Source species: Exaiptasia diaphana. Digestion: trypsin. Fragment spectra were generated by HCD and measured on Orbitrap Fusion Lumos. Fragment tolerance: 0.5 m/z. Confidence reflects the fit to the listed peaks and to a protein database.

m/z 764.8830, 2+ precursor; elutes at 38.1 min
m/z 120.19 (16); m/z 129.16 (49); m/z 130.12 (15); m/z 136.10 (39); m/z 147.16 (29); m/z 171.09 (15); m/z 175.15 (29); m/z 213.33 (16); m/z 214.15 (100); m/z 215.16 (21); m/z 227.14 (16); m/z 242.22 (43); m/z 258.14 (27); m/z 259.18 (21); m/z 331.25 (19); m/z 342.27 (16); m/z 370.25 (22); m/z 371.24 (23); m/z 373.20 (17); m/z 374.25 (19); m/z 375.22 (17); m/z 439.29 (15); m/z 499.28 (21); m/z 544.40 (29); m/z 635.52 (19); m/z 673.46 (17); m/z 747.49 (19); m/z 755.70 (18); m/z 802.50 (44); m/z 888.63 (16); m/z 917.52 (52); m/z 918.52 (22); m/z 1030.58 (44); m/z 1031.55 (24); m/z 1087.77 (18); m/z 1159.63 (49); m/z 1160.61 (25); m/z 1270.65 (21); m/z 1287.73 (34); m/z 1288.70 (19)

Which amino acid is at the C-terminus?
Arginine (R).

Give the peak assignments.
129.16 → b1
175.15 → y1
214.15 → a2 or y2-H2O
242.22 → b2
331.25 → y3
342.27 → a3
370.25 → b3
499.28 → b4
544.40 → y6
635.52 → y12-H2O²⁺
673.46 → y7
802.50 → y8
917.52 → y9
918.52 → y9 M+1
1030.58 → y10
1031.55 → y10 M+1
1159.63 → y11
1160.61 → y11 M+1
1270.65 → y12-NH3
1287.73 → y12
1288.70 → y12 M+1

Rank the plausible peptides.
(+57.02)-ALQELDEEGGVVGR
Assignment confidence: 85%